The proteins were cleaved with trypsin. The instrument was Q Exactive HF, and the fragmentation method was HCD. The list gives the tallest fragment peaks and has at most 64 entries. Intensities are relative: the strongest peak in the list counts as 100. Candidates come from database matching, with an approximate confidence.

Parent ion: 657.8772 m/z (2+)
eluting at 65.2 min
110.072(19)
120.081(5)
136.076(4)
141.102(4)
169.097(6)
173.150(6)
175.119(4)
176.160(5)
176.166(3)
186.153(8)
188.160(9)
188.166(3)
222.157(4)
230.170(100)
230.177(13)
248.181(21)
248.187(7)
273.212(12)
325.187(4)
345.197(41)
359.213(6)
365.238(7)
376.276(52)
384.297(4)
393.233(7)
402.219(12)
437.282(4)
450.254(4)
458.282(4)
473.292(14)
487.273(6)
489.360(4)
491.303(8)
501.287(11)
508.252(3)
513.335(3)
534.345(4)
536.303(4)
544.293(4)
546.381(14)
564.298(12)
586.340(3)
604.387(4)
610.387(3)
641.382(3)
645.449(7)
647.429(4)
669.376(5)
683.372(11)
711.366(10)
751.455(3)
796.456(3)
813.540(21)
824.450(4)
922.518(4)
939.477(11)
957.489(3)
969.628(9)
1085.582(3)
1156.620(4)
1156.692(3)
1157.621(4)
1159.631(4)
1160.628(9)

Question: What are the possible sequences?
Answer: [TMT6plex]-YGNFIDK[TMT6plex] (99%)

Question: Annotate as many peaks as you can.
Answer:
y1 376.276
y2 491.303
y3 604.387
y4 751.455
y6 922.518
b1 393.233
b2 450.254
b3 564.298
b4 711.366
b5 824.450
b6 939.477
y2-H2O 473.292
a1 365.238
a3 536.303
a4 683.372
a5 796.456
imm(F) 120.081
imm(Y) 136.076
cleaved tag 230.170